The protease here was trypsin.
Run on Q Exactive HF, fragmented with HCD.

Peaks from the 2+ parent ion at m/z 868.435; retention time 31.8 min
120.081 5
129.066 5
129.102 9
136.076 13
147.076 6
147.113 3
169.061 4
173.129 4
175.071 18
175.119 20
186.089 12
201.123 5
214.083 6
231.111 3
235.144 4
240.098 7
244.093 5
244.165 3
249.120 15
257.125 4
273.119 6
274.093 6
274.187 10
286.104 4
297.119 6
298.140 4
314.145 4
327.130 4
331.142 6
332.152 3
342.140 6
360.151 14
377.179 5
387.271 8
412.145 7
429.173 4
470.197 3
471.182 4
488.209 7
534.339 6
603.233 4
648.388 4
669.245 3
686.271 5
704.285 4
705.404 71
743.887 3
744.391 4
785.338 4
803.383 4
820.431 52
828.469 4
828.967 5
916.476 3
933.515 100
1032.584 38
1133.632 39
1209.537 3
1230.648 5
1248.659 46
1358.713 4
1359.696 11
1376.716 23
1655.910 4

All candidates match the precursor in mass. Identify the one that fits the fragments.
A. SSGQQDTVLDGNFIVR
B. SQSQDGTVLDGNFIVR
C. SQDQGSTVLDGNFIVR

Candidate A, SSGQQDTVLDGNFIVR. For the b and y ions, the match counts are 17 for A, 12 for B and 12 for C.

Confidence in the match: 0.99
Matched peaks: 120.081: imm. F, 147.076: a2, 173.129: int TV-CO, 175.071: b2, 175.119: y1, 186.089: int GQ, 201.123: int TV, 214.083: b3-H2O, 244.093: int QD, 257.125: int QQ, 273.119: int SGQ, 274.187: y2, 314.145: int GQQ, 342.140: b4-H2O, 360.151: b4, 387.271: y3, 429.173: int GQQD, 470.197: b5-H2O, 471.182: b5-NH3, 488.209: b5, 534.339: y4, 603.233: b6, 648.388: y5, 686.271: b7-H2O, 704.285: b7, 705.404: y6, 743.887: y13-H2O 2+, 744.391: y13-H2O 2+ M+1, 785.338: b8-H2O, 820.431: y7, 933.515: y8, 1032.584: y9, 1133.632: y10, 1230.648: y11-H2O, 1248.659: y11, 1358.713: y12-H2O, 1359.696: y12-NH3, 1376.716: y12